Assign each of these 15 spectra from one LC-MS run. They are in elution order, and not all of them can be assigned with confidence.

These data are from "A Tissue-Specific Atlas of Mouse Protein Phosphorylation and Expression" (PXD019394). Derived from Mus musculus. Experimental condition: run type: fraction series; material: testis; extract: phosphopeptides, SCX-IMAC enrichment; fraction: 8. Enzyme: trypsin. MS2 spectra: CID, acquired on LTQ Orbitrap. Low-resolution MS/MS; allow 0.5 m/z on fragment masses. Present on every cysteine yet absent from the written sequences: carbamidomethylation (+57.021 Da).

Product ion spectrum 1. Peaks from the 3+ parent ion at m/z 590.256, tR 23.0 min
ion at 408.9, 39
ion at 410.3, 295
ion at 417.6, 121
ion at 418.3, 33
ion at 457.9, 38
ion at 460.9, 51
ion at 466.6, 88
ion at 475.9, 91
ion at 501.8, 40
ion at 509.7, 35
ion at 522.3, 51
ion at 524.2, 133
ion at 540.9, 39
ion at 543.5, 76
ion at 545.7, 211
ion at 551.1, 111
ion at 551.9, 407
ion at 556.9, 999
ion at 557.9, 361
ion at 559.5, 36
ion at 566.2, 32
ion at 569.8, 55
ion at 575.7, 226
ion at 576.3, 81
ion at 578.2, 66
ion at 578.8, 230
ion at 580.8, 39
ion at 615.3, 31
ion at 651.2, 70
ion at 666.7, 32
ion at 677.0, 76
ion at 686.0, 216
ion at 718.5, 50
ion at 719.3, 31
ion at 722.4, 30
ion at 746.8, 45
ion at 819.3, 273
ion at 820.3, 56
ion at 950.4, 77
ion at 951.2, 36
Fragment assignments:
522.3,y4
651.2,y5 +E
722.4,y6 +A
819.3,y7 +P
410.3,y7²⁺
460.9,y8²⁺ +T
686.0,y12²⁺
950.4,b9
475.9,b9²⁺
524.2,b10²⁺ +P
466.6,b9-H2O²⁺
575.7,b12-H3PO4²⁺
551.1,b11-H2O²⁺ or b11-NH3²⁺
820.3,y7+i
951.2,b9+i
Candidates, best first:
1. SGSS(ph)PPKQTPAESQCK | tentative, 55%
2. S(ph)GSSPPKQTPAESQCK | speculative, 15%
3. SGS(ph)SPPKQTPAESQCK | speculative, 15%

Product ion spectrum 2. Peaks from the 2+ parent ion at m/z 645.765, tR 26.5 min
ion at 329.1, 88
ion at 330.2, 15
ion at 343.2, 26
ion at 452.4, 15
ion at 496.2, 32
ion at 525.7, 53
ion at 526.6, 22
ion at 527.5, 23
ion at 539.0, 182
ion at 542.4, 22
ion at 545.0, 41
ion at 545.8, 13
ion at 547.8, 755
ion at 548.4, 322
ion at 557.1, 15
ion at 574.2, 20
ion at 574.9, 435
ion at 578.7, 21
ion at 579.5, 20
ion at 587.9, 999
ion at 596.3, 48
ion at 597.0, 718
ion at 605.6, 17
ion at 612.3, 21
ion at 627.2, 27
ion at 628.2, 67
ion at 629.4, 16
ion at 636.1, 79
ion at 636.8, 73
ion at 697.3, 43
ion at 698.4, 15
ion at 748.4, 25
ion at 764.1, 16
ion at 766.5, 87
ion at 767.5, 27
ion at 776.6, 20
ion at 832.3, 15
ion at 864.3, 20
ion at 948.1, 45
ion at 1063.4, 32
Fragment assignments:
329.1,y3 +PGR
496.2,y4 +S(ph)
1063.4,y9
343.2,b3 +RAD
527.5,b5 +AL
628.2,b6 +T
697.3,b7-H3PO4
864.3,b8-H3PO4
597.0,parent-H3PO4²⁺
636.8,parent-H2O²⁺
698.4,b7-H3PO4+i
Candidates, best first:
1. RADALTS(ph)S(ph)PGR | good, 95%

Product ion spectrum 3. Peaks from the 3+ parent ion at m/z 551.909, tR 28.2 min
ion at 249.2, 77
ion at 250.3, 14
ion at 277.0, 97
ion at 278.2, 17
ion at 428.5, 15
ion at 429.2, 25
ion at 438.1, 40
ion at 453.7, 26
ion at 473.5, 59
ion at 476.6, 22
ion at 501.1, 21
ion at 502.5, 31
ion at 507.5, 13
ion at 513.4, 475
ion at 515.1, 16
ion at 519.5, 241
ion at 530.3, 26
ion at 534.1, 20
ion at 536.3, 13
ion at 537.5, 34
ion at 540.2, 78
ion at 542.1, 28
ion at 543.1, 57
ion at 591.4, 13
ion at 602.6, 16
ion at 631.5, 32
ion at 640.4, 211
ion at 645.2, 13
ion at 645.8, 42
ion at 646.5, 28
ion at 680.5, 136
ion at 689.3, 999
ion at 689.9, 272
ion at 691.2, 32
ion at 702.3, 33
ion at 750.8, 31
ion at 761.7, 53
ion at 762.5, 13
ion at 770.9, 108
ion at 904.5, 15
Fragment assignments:
702.3,y5
473.5,y7²⁺ +SR
645.8,y10²⁺ +SEE
689.3,y11²⁺ +S
770.9,y12²⁺ +Y
277.0,b2 +LY
640.4,y11-H3PO4²⁺
680.5,y11-H2O²⁺
691.2,b6-H2O
249.2,a2
519.5,parent-H3PO4³⁺
Candidates, best first:
1. LYSSEESRPYT(ph)NK | tentative, 45%
2. LYSSEESRPY(ph)TNK | tentative, 45%
3. LYSSEES(ph)RPYTNK | speculative, 5%

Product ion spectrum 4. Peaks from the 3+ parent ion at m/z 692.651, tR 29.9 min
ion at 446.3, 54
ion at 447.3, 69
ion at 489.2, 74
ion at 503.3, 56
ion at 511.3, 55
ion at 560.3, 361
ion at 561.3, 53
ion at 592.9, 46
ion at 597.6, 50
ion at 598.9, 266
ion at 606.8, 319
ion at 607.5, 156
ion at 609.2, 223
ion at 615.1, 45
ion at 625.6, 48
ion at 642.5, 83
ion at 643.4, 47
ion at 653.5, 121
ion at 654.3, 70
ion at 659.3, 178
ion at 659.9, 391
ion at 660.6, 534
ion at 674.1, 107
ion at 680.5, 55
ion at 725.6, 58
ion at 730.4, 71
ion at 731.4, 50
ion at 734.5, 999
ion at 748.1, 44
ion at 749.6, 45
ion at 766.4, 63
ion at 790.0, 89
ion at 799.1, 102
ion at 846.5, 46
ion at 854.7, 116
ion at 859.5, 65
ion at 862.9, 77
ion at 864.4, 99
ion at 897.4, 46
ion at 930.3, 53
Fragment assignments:
503.3,y4
560.3,y5 +G
659.3,y6 +V
730.4,y7 +A
859.5,y8 +E
606.8,y12²⁺
642.5,y13²⁺ +A
734.5,y15²⁺ +PS
799.1,y16²⁺ +E
862.9,y17²⁺ +Q
609.2,b5
864.4,b8 +PSA
674.1,b13²⁺
790.0,y16-H2O²⁺
511.3,b5-H3PO4
766.4,b8-H3PO4
659.9,parent-H3PO4³⁺
561.3,y5+i
Candidates, best first:
1. S(ph)PSQEPSAPGKAEAVGEQAR | tentative, 55%
2. SPS(ph)QEPSAPGKAEAVGEQAR | tentative, 45%

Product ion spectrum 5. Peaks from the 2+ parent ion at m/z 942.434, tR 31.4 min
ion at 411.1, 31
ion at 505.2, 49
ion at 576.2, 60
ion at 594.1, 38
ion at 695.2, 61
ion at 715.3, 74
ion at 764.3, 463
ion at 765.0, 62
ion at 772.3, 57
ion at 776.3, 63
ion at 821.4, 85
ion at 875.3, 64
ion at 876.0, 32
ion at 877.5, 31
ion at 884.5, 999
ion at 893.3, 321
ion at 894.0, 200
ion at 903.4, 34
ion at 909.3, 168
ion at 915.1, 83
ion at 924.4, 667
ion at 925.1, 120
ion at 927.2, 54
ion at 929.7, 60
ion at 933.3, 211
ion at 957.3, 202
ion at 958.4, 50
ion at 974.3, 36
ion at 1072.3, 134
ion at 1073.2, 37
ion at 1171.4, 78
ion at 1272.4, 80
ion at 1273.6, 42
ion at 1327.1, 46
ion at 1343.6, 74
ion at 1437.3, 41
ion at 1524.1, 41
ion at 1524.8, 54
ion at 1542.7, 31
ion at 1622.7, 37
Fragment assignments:
411.1,y3 +S(ph)PK
957.3,y8
1072.3,y9 +D
1171.4,y10 +V
1272.4,y11 +T
1343.6,y12 +A
764.3,y14²⁺ +PS
821.4,y15²⁺ +N
927.2,b9
772.3,y7-H3PO4
974.3,y9-H3PO4
715.3,y14-H3PO4²⁺
594.1,b6-H2O
695.2,b7-H2O
909.3,b9-H2O
1542.7,b15-H3PO4
1622.7,b15-H2O
893.3,parent-H3PO4²⁺
933.3,parent-H2O²⁺
958.4,y8+i
1073.2,y9+i
Candidates, best first:
1. EINPSATVDSTETKS(ph)PK | fair, 70%
2. EINPSATVDS(ph)TETKSPK | speculative, 15%

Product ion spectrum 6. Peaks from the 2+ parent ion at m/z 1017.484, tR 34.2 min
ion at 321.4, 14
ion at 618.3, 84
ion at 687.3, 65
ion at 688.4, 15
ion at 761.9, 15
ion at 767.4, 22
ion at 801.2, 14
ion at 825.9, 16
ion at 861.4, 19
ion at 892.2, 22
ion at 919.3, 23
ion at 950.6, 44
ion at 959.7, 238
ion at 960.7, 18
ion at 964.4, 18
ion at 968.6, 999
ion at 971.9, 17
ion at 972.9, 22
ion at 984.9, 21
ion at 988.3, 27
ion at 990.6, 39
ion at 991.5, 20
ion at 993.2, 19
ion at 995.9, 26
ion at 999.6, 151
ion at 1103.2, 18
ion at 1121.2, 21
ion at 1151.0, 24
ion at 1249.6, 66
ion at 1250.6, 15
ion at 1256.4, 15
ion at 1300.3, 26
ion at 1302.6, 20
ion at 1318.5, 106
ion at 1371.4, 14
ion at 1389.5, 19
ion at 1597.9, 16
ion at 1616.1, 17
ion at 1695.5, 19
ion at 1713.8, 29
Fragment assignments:
618.3,y6
1249.6,b12
1713.8,b16
687.3,y7-H3PO4
1318.5,b13-H3PO4
919.3,a9
968.6,parent-H3PO4²⁺
688.4,y7-H3PO4+i
1250.6,b12+i
Candidates, best first:
1. TLLSETSSQSSKS(ph)PSLSSK | good, 85%

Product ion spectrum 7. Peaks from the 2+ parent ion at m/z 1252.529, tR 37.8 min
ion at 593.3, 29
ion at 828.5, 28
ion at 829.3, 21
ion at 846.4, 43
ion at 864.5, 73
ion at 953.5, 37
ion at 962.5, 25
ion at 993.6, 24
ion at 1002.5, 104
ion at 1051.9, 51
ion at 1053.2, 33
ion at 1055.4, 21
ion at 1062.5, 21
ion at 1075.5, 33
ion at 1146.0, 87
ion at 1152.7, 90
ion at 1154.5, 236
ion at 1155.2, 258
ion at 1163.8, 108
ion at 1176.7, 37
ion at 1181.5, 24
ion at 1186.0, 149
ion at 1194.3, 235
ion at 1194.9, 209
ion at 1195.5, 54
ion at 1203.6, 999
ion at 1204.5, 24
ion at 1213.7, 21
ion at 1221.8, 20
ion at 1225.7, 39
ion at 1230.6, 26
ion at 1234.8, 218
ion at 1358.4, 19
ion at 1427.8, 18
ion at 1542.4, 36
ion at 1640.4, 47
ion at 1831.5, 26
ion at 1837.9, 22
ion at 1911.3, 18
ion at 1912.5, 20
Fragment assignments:
593.3,y4
864.5,y7 +GVD
1837.9,y15
1152.7,y19²⁺
1640.4,b14
846.4,y7-H2O
1002.5,y17-H3PO4²⁺
1053.2,y18-H3PO4²⁺
1542.4,b14-H3PO4
1203.6,parent-H3PO4²⁺
Candidates, best first:
1. LSTTPS(ph)PTNS(ph)LHEDGVDDFRR | tentative, 50%
2. LSTTPS(ph)PT(ph)NSLHEDGVDDFRR | speculative, 25%
3. LSTT(ph)PS(ph)PTNSLHEDGVDDFRR | speculative, 5%

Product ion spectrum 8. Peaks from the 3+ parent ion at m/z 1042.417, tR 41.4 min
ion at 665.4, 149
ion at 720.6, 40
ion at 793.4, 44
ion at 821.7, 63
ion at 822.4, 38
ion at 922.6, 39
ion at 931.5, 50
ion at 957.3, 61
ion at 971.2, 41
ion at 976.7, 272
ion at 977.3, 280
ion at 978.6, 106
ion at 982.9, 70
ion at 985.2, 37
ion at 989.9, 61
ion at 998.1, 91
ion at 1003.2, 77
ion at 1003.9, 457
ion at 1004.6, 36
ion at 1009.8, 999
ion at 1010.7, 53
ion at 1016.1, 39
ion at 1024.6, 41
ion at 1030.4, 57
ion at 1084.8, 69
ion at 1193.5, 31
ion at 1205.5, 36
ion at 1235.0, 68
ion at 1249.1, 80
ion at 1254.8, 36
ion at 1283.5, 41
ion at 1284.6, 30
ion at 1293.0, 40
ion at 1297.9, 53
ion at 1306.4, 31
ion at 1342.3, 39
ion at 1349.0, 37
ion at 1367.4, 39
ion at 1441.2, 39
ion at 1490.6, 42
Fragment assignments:
665.4,y11²⁺
793.4,y13²⁺ +KQ
977.3,y16²⁺ +T(ph)EG
957.3,b10
1205.5,y21-H3PO4²⁺
1249.1,y22-H3PO4²⁺
1349.0,y24-H3PO4²⁺
978.6,b19-H3PO4²⁺
1441.2,b27-H3PO4²⁺
1009.8,parent-H3PO4³⁺
Candidates, best first:
1. ASATSLSGS(ph)DSET(ph)EGKQPCSDDFKDAFK | speculative, 30%
2. ASATSLSGS(ph)DS(ph)ETEGKQPCSDDFKDAFK | speculative, 25%
3. ASATSLS(ph)GSDSET(ph)EGKQPCSDDFKDAFK | speculative, 10%
4. ASATSLS(ph)GSDS(ph)ETEGKQPCSDDFKDAFK | speculative, 10%

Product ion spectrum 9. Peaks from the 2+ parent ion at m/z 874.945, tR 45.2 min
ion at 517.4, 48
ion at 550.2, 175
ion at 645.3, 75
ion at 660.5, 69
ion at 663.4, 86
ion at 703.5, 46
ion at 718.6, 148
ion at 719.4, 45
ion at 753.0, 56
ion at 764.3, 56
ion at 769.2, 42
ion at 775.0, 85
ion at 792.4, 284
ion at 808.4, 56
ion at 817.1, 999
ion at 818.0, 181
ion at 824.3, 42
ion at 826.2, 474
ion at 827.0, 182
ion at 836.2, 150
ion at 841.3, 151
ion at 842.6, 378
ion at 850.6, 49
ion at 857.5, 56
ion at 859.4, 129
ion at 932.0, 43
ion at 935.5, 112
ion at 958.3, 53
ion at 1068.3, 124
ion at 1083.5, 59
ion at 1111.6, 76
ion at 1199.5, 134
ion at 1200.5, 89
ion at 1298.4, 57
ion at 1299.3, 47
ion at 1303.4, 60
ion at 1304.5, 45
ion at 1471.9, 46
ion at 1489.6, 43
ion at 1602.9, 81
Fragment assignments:
703.5,y6
1199.5,y10
718.6,y12²⁺ +HV
775.0,y13²⁺ +L
824.3,y14²⁺ +V
550.2,b5
663.4,b6 +L
792.4,b7 +E
1303.4,b11
1489.6,b13 +SV
859.4,y8-H3PO4
645.3,b6-H2O
753.0,b14-H3PO4²⁺
826.2,parent-H3PO4²⁺
1304.5,b11+i
Candidates, best first:
1. TVLHVLES(ph)SQESVLK | tentative, 55%
2. TVLHVLESS(ph)QESVLK | tentative, 40%

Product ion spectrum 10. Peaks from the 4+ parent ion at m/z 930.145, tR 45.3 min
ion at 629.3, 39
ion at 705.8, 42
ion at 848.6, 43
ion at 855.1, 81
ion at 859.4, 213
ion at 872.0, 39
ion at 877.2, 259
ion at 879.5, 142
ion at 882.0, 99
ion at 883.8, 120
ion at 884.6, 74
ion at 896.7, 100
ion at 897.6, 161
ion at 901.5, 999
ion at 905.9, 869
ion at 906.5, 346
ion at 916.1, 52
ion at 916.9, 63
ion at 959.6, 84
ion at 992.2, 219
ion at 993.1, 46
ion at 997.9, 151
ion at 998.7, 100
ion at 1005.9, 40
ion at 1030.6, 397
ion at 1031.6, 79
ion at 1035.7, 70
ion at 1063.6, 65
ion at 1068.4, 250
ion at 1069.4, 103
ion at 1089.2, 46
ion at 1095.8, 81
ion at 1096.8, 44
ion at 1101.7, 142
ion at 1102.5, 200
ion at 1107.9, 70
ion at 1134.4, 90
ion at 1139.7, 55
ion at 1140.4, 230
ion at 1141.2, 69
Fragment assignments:
705.8,y12²⁺
1089.2,y18²⁺
1068.4,y27³⁺
629.3,b6
855.1,b15²⁺
992.2,b18-H3PO4²⁺ or y25³⁺
1030.6,b10 or y26³⁺
1140.4,y29³⁺ or b11-H2O
905.9,parent-H3PO4⁴⁺
Candidates, best first:
1. ADLDTLDTKGQES(ph)SS(ph)DQEQVDVESIDFSKENK | speculative, 5%
2. ADLDTLDTKGQESS(ph)S(ph)DQEQVDVESIDFSKENK | speculative, 5%
3. ADLDTLDTKGQES(ph)S(ph)SDQEQVDVESIDFSKENK | speculative, 5%
4. ADLDT(ph)LDTKGQESSS(ph)DQEQVDVESIDFSKENK | speculative, 5%

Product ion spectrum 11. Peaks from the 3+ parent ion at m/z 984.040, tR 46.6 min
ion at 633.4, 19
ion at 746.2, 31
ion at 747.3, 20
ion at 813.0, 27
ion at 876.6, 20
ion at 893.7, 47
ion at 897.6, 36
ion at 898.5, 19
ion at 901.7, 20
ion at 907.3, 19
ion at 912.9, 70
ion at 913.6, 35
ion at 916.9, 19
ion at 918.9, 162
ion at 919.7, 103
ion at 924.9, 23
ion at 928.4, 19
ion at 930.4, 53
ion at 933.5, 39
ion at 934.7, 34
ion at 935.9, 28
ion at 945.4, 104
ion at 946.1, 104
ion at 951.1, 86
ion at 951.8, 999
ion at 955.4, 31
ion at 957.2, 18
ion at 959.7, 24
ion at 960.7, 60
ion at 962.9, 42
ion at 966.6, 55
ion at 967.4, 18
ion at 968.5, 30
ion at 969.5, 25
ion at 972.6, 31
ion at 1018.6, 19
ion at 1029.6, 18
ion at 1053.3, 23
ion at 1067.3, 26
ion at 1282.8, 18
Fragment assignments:
746.2,y6
876.6,y14²⁺
1067.3,y17²⁺ +VDS(ph)
951.1,y15-H2O²⁺
968.5,y16-H3PO4²⁺
951.8,parent-H3PO4³⁺
747.3,y6+i
Candidates, best first:
1. S(ph)SMSDDDVDS(ph)EDELKM(ox)MIAKEENR | speculative, 25%
2. SS(ph)MSDDDVDS(ph)EDELKM(ox)MIAKEENR | speculative, 20%
3. SSMS(ph)DDDVDS(ph)EDELKM(ox)MIAKEENR | speculative, 15%
4. SSMS(ph)DDDVDS(ph)EDELKMM(ox)IAKEENR | speculative, 10%

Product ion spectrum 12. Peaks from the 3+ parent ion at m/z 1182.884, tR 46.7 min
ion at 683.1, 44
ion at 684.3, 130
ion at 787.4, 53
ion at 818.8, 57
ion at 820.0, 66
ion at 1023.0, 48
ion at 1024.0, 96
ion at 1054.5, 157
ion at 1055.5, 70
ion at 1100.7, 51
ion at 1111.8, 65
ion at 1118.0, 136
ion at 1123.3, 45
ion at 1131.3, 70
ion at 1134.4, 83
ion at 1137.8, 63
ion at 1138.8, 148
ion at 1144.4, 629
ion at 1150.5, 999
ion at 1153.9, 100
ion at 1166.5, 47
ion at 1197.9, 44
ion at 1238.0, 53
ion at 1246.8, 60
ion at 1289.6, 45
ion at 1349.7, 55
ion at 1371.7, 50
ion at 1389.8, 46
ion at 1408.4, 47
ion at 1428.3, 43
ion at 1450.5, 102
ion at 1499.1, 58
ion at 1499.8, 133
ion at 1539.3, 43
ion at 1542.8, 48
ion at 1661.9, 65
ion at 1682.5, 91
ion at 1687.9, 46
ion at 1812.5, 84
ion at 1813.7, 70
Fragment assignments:
1054.5,y9
684.3,y12²⁺ +PTD
1539.3,y28²⁺
1661.9,y31²⁺ +GTS
1138.8,b22²⁺
1134.4,b32³⁺
1349.7,y12-H2O
1118.0,y21-H3PO4²⁺
1023.0,y29-H3PO4³⁺
1197.9,b24-H3PO4²⁺
1238.0,b24-H2O²⁺
1246.8,b25-H3PO4²⁺
1150.5,parent-H3PO4³⁺
1055.5,y9+i
Candidates, best first:
1. HSGTSPQAS(ph)PALLTEEGS(ph)PTAPTDPILKPEETK | speculative, 30%
2. HSGTS(ph)PQASPALLTEEGS(ph)PTAPTDPILKPEETK | speculative, 20%
3. HS(ph)GTSPQASPALLTEEGS(ph)PTAPTDPILKPEETK | speculative, 10%
4. HSGTS(ph)PQAS(ph)PALLTEEGSPTAPTDPILKPEETK | speculative, 5%

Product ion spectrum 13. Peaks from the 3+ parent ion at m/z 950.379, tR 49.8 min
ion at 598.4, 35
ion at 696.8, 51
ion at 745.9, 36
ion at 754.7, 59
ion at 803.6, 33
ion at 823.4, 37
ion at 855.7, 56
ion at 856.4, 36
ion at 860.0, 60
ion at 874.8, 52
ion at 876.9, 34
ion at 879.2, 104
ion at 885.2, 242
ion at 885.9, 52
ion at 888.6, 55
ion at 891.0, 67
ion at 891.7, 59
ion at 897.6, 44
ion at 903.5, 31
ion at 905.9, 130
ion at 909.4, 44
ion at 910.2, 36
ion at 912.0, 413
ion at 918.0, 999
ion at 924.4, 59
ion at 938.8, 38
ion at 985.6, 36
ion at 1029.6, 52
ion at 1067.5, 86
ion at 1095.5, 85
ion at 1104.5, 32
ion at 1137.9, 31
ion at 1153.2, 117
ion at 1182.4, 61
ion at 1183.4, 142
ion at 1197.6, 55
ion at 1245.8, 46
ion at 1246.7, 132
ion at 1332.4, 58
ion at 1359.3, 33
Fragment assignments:
745.9,y11²⁺
860.0,y13²⁺ +LD
909.4,y14²⁺ +V
1095.5,y17²⁺ +DQE
1153.2,y18²⁺ +D
903.5,b8
696.8,y11-H3PO4²⁺
885.2,b8-H2O
918.0,parent-H3PO4³⁺
Candidates, best first:
1. ADGDWDDQEVLDYFS(ph)DKES(ph)AKQK | tentative, 55%
2. ADGDWDDQEVLDY(ph)FSDKES(ph)AKQK | speculative, 15%
3. ADGDWDDQEVLDY(ph)FS(ph)DKESAKQK | speculative, 15%

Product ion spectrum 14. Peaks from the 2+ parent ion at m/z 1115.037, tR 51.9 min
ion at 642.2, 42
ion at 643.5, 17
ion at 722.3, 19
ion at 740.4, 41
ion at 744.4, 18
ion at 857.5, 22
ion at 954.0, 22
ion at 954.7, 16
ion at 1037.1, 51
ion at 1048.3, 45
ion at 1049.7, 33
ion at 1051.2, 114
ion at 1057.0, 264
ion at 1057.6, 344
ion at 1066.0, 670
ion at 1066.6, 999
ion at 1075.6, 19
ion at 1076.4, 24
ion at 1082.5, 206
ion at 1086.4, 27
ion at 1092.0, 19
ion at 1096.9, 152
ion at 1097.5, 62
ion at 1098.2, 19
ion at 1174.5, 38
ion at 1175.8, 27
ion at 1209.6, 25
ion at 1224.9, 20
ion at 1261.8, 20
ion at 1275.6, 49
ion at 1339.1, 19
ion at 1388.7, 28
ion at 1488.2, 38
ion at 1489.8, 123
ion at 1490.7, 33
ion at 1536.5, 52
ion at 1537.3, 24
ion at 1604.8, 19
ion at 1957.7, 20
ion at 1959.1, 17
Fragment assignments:
744.4,y6
857.5,y7 +L
1174.5,y10 +GPY
1275.6,y11 +T
1388.7,y12 +I
1489.8,y13 +T
1604.8,y14 +D
1037.1,y18²⁺
740.4,b6
1209.6,b11
642.2,b6-H3PO4
722.3,b6-H2O
1066.0,parent-H3PO4²⁺
1490.7,y13+i
Candidates, best first:
1. RTS(ph)SLDTITGPYLTGQWPR | tentative, 40%
2. RTSS(ph)LDTITGPYLTGQWPR | speculative, 35%
3. RT(ph)SSLDTITGPYLTGQWPR | speculative, 20%

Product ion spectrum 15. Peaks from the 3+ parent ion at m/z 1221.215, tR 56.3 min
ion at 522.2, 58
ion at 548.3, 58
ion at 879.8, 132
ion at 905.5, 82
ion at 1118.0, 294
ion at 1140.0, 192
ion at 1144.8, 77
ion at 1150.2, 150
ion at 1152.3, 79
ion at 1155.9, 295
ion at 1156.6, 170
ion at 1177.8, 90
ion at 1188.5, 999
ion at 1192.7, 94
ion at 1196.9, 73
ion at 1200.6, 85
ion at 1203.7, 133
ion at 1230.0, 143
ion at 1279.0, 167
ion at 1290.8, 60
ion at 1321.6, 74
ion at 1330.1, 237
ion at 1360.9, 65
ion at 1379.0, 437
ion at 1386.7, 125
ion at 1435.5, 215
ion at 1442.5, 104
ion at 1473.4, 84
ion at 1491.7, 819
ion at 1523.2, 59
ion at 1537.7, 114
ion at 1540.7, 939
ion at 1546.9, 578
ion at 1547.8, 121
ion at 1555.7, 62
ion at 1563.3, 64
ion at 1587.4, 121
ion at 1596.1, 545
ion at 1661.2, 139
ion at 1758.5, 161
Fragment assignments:
879.8,y14²⁺
1279.0,y20²⁺
1379.0,y22²⁺ +SL
1435.5,y23²⁺ +L
1540.7,y25²⁺ +PL
1661.2,y27²⁺ +IQ
905.5,b8
1203.7,b20²⁺
1758.5,b29²⁺
1230.0,y20-H3PO4²⁺
1330.1,y22-H3PO4²⁺
1386.7,y23-H3PO4²⁺
1555.7,y26-H3PO4²⁺
1140.0,b29-H3PO4³⁺
1491.7,y25-H3PO4²⁺ or y24²⁺
1596.1,y26-H2O²⁺ or y26-NH3²⁺
1188.5,parent-H3PO4³⁺
Candidates, best first:
1. NPEIQPLLSLGDY(ph)S(ph)TDEEEDEFLDKQHVIK | speculative, 35%
2. NPEIQPLLSLGDYS(ph)T(ph)DEEEDEFLDKQHVIK | speculative, 35%
3. NPEIQPLLSLGDY(ph)ST(ph)DEEEDEFLDKQHVIK | speculative, 15%